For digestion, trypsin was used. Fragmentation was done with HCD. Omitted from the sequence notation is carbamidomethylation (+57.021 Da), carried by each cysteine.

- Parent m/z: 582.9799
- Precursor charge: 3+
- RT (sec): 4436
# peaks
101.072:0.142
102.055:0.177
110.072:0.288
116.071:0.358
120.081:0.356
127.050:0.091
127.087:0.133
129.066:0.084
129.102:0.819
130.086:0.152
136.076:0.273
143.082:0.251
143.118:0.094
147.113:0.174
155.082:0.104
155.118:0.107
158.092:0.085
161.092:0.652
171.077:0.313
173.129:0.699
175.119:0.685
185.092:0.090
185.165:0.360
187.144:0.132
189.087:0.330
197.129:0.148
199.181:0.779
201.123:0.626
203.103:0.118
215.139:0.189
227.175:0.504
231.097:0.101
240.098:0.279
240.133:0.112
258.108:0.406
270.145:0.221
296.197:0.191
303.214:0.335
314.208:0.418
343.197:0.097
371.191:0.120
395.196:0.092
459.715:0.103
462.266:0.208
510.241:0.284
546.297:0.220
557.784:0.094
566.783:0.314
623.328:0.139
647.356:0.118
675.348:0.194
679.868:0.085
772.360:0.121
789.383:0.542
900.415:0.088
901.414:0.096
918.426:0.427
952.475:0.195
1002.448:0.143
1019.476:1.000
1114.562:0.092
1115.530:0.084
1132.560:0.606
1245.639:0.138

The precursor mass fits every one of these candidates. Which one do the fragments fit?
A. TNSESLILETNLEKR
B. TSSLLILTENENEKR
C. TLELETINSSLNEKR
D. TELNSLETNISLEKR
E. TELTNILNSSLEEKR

Result: B, TSSLLILTENENEKR. b and y ions matched: 2 for A, 16 for B, 4 for C, 3 for D and 3 for E.

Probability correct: 99%
Fragment assignments:
1019.48 → y8
199.18 → internal LL-28
173.13 → internal SL-28
175.12 → y1
161.09 → a2
201.12 → internal SL
1132.56 → y9
789.38 → y6
227.18 → internal LL
918.43 → y7
314.21 → internal SLL
258.11 → b3-18
303.21 → y2
189.09 → b2
566.78 → y9^2
171.08 → b2-18
510.24 → y8^2
546.30 → y4
675.35 → y5
296.20 → internal SLL-18
215.14 → internal LT
102.06 → imm(E)
197.13 → internal LT-18
1002.45 → y8-17
623.33 → y10^2
1245.64 → y10
187.14 → internal LT-28
772.36 → y6-17
371.19 → b4-18
203.10 → internal TE-28
459.72 → y7^2
231.10 → internal TE
901.41 → y7-18 M+1
557.78 → y9-18^2
395.20 → y6^2
900.42 → y7-18
679.87 → y11^2
158.09 → y1-17
1115.53 → y9-17